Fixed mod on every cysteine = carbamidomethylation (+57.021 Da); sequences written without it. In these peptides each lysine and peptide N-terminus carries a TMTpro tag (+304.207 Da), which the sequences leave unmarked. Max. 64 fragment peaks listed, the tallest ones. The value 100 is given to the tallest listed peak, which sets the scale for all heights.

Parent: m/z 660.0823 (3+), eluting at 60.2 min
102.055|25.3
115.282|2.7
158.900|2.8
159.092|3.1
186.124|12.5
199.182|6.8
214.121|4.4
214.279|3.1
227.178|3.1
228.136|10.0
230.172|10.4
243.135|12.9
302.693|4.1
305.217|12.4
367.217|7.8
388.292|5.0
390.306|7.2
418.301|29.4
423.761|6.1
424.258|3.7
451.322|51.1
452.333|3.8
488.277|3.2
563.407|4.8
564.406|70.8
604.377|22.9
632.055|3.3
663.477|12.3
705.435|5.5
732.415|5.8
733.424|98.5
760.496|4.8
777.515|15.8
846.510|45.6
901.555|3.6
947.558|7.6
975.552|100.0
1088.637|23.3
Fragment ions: {"975.552": "b5", "733.424": "b3", "564.406": "y2", "451.322": "y1", "846.510": "b4", "418.301": "b1", "102.055": "imm(E)", "1088.637": "b6", "604.377": "b2", "777.515": "y4", "243.135": "int. EL", "186.124": "int. NV-CO", "305.217": "whole tag", "663.477": "y3", "228.136": "int. IN", "947.558": "a5", "390.306": "a1", "199.182": "int. LI-CO", "705.435": "a3", "760.496": "y4-NH3", "214.121": "int. NV", "159.092": "imm(W)", "227.178": "int. LI"}
Putative IDs: {"IWELELINVLK": "99%"}
PTMs: only the fixed ones
Monoisotopic mass: 1977.2160 Da
Matched intensity: 89%
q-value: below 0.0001
From protein: Ankyrin repeat and sterile alpha motif domain-containing protein 1B (Anks1b, Q8BIZ1)
Position in protein: 918-928
Species: Mus musculus
Neutral mass: 1977.225 Da
Order taken from the database: none

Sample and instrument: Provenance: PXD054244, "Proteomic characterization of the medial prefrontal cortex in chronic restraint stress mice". The sample material stems from Mus musculus. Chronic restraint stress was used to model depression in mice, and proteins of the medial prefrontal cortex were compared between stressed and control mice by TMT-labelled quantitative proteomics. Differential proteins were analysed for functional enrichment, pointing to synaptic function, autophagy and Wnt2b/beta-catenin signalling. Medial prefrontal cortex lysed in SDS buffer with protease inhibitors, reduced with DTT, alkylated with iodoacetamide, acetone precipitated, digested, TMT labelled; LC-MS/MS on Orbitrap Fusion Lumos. Conditions of this sample: material: medial prefrontal cortex. The peptides come from proteins digested with trypsin. Which instrument? Orbitrap Fusion Lumos.